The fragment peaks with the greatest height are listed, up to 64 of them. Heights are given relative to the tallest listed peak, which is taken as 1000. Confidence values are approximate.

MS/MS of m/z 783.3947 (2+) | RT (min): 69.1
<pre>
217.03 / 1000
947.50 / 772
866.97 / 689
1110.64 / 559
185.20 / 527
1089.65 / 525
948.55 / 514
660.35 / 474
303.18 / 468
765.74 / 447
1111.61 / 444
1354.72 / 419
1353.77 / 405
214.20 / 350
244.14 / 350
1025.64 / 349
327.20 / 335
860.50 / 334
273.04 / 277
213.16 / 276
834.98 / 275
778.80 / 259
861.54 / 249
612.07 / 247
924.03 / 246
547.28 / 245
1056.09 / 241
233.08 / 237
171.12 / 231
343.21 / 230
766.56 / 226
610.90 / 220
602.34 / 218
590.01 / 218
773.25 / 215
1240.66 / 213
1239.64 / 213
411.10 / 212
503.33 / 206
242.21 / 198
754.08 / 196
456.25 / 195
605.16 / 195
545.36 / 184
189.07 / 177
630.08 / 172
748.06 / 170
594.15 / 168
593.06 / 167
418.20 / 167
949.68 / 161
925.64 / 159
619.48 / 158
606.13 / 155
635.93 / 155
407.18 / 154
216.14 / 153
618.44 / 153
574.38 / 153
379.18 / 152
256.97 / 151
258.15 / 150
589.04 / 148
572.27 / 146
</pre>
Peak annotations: y2 at 303.18; y3 at 418.20; y4 at 547.28; y5 at 660.35; y7 at 860.50; y8 at 947.50; y9 at 1110.64; y10 at 1239.64; y11 at 1353.77; b2 at 213.16; b3 at 327.20; b4 at 456.25; b5 at 619.48; b5-17 at 602.34; a2 at 185.20; y8 iso1 at 948.55; y9 iso1 at 1111.61; y11 iso1 at 1354.72
Possible peptides:
1. VINEYSSILEDQR | very high, 99%
Chemical formula: C67H108N18O25
Theoretical neutral mass: 1564.7733 Da
Share of listed intensity explained: 37%
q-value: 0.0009
Neutral mass: 1564.775 Da

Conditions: Protease: trypsin. These are HCD spectra acquired on Orbitrap Fusion Lumos. Fragment m/z values are accurate only to about 0.5.